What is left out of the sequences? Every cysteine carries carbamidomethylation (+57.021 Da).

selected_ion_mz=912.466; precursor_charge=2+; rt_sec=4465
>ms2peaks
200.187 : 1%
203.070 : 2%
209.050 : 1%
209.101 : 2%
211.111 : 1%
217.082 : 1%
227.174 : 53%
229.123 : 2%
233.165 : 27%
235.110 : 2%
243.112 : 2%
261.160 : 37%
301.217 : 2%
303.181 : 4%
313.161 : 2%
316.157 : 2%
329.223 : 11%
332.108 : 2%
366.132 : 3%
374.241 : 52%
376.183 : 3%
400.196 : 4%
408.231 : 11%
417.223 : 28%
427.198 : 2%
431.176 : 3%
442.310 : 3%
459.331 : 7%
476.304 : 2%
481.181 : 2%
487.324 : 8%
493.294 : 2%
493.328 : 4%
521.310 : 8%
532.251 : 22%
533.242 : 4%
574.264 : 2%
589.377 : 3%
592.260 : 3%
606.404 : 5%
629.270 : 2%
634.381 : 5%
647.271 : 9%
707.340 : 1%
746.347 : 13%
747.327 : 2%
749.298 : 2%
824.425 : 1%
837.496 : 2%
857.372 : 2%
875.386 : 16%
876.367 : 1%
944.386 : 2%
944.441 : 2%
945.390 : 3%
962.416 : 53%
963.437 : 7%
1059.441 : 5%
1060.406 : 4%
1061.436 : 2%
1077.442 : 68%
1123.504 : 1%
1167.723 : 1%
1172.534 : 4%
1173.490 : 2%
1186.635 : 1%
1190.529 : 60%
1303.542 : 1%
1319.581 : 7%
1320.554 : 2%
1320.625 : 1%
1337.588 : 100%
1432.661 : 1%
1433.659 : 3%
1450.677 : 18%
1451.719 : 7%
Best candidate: ILFIFIDSEVDDNQR [99%]
Mods: none
Formula: C82H126N20O27
Calculated mass: 1822.9101 Da
Explained intensity: 86%
Bonds covered: 12 of 14
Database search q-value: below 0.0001
Order taken from the database: Q14-R15
Labelled peaks:
int SE	217.082
b2	227.174
int LF-28	233.165
int LF	261.160
y2	303.181
int DSE	332.108
b3	374.241
y3-17	400.196
int FIF	408.231
y3	417.223
int DSEV	431.176
a4	459.331
b4	487.324
int LFIF	521.310
y4	532.251
y5-18	629.270
y5	647.271
y6	746.347
y7-18	857.372
y7	875.386
y8-17	945.390
y8	962.416
y9-18	1059.441
y9-17	1060.406
y9	1077.442
y10-18	1172.534
y10-17	1173.490
y10	1190.529
y11-18	1319.581
y11-17	1320.554
y11	1337.588
y12-18	1432.661
y12-17	1433.659
y12	1450.677

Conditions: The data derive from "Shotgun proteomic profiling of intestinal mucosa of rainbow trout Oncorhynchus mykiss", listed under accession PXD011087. The sample comes from Oncorhynchus mykiss. Posterior intestinal mucosa scraped, pooled from 3 fish, lysed in urea/thiourea/CHAPS buffer, FASP digestion with trypsin/Lys-C, iRT peptides spiked; microflow C18 LC on TripleTOF 5600+, information-dependent acquisition (Top-40) for library, SWATH for quantification. Sample details: material: posterior intestinal mucosa; treatment: Yersinia ruckeri biotype 1 (CSF007-82) bath exposure; time: 3 days post exposure; extract: FASP tryptic digest. The protease used was trypsin. Instrument for these spectra: TripleTOF 5600.